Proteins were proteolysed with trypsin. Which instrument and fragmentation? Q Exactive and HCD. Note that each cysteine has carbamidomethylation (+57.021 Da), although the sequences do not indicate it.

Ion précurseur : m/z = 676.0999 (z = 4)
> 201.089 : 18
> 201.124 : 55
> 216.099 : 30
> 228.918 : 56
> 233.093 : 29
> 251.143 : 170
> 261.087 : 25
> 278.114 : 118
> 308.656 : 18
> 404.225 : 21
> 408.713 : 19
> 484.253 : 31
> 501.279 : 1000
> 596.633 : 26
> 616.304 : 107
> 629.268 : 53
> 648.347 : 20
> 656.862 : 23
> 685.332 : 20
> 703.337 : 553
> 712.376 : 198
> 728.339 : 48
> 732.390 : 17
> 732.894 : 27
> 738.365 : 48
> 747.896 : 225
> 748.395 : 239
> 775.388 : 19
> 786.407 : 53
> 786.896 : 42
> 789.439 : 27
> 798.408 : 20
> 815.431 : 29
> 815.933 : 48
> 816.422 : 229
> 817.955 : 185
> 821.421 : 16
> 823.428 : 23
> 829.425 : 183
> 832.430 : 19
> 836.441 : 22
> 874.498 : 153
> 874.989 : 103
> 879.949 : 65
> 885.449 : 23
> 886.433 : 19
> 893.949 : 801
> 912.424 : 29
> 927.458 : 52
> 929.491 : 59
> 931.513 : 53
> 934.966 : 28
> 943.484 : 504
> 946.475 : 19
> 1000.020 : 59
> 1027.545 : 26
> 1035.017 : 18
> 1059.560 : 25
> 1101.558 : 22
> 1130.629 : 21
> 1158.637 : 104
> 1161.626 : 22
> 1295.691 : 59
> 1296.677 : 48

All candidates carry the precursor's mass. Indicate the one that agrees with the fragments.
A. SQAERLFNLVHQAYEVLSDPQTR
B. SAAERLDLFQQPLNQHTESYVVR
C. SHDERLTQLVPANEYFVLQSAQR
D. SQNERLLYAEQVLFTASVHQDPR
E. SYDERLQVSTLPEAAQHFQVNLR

A (SQAERLFNLVHQAYEVLSDPQTR).

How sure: 0.99
Labelled peaks: 501.279 y4 | 893.949 b15²⁺ | 703.337 y6 | 943.484 b16²⁺ | 748.395 b13²⁺ M+1 | 816.422 y7 | 747.896 b13²⁺ | 712.376 b12²⁺ | 829.425 b14²⁺ | 251.143 y4²⁺ | 616.304 y5 | 1158.637 b10 | 1000.020 b17²⁺ | 1295.691 b11 | 201.124 int LS | 484.253 y4-NH3 | 216.099 b2 | 934.966 b16-NH3²⁺ | 1059.560 b9 | 404.225 y3 | 1130.629 a10 | 648.347 b11²⁺ | 685.332 y6-H2O | 798.408 y7-H2O | 832.430 b7 | 408.713 y7²⁺ | 946.475 b8 | 1035.017 b18-NH3²⁺ | 201.089 int AE | 308.656 y5²⁺